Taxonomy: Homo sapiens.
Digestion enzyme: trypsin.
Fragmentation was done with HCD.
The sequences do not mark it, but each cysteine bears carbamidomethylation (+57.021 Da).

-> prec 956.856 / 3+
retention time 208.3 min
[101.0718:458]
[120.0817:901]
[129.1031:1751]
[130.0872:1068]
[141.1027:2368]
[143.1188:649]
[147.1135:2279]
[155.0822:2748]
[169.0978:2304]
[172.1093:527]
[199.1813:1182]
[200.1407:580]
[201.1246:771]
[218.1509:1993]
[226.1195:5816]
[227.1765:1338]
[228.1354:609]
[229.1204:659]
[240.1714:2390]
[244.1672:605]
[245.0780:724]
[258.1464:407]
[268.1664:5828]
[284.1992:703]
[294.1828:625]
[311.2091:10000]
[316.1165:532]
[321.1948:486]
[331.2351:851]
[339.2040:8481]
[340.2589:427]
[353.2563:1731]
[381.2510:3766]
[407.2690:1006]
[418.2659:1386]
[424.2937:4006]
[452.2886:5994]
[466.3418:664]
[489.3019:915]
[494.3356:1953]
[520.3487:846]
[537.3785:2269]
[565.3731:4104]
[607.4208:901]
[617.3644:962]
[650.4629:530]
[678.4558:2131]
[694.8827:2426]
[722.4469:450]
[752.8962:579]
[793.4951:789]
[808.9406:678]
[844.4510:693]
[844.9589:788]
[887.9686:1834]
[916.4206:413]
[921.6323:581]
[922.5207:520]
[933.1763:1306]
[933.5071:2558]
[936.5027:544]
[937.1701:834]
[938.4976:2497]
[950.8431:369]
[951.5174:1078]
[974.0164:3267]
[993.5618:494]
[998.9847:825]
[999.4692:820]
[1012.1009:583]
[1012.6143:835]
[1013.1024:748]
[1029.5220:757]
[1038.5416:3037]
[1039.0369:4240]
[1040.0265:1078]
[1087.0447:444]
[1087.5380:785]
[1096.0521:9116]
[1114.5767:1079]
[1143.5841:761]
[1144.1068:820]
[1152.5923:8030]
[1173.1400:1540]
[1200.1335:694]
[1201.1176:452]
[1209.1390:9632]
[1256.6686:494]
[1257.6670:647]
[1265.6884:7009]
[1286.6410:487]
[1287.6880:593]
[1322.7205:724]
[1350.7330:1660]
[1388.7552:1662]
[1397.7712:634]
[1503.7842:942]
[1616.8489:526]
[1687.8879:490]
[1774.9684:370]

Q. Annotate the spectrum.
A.
- 147.11: y1
- 218.15: y2
- 331.24: y3
- 418.27: y4
- 489.30: y5
- 617.36: y6
- 1287.69: y12
- 1388.76: y13
- 694.88: y13++
- 1503.78: y14
- 1616.85: y15
- 808.94: y15++
- 1687.89: y16
- 844.45: y16++
- 887.97: y17++
- 938.50: y18++
- 974.02: y19++
- 1038.54: y20++
- 1096.05: y21++
- 1152.59: y22++
- 1209.14: y23++
- 1265.69: y24++
- 1350.73: y26++
- 933.18: y27+++
- 169.10: b2
- 226.12: b3
- 339.20: b4
- 452.29: b5
- 565.37: b6
- 678.46: b7
- 793.50: b8
- 922.52: b9
- 993.56: b10
- 129.10: y1-H2O
- 130.09: y1-NH3
- 200.14: y2-H2O
- 201.12: y2-NH3
- 1029.52: y20-H2O++
- 1087.04: y21-H2O++
- 1087.54: y21-NH3++
- 1143.58: y22-H2O++
- 1200.13: y23-H2O++
- 1256.67: y24-H2O++
- 321.19: b4-H2O
- 141.10: a2
- 311.21: a4
- 424.29: a5
- 537.38: a6
- 650.46: a7
- 950.84: precursor-H2O+++
- 155.08: int(PG)
- 199.18: int(II-CO)
- 227.18: int(II)
- 229.12: int(LD)
- 245.08: int(DE)
- 268.17: int(PGI)
- 284.20: int(GII)
- 316.12: int(DEA)
- 340.26: int(IIL)
- 381.25: int(PGII)
- 494.34: int(PGIIL)
- 607.42: int(PGIILL)
- 101.07: imm(Q)
- 844.96: y16++ iso1
- 933.51: y27+++ iso1
- 1039.04: y20++ iso1

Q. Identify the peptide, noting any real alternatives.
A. APGIILLDEATSALDTSNERAIQASLAK - firm, 99%